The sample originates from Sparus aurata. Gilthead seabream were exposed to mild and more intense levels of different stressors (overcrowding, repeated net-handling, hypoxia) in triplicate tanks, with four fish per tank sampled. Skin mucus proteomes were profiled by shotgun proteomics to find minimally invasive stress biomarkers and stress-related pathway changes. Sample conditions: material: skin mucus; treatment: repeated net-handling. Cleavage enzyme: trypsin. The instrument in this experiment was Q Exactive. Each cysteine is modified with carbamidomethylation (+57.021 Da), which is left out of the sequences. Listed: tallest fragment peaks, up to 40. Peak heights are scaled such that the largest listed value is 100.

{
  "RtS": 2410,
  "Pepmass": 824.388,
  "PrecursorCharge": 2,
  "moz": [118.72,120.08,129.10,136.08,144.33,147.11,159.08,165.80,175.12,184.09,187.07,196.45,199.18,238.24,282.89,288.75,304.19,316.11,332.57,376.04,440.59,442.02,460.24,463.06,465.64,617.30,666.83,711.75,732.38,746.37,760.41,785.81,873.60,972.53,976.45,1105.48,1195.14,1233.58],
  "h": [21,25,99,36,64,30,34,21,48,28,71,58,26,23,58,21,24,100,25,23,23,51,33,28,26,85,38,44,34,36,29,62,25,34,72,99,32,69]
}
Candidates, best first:
#1 GEEVKEEDCLANVR [99%]
PTMs: only the fixed ones
Chemical formula: C66H110N20O27S
Intensity explained: 39%
From protein: Glycolipid transfer protein b (LOC115592749, A0A671XTK3)
Location: 168-181
Precursor neutral mass: 1646.761 Da
Assignments: 175.12: y1; 732.38: y6; 976.45: y8; 1105.48: y9; 1233.58: y10; 617.30: y10++; 666.83: y11++; 187.07: b2; 316.11: b3; 159.08: a2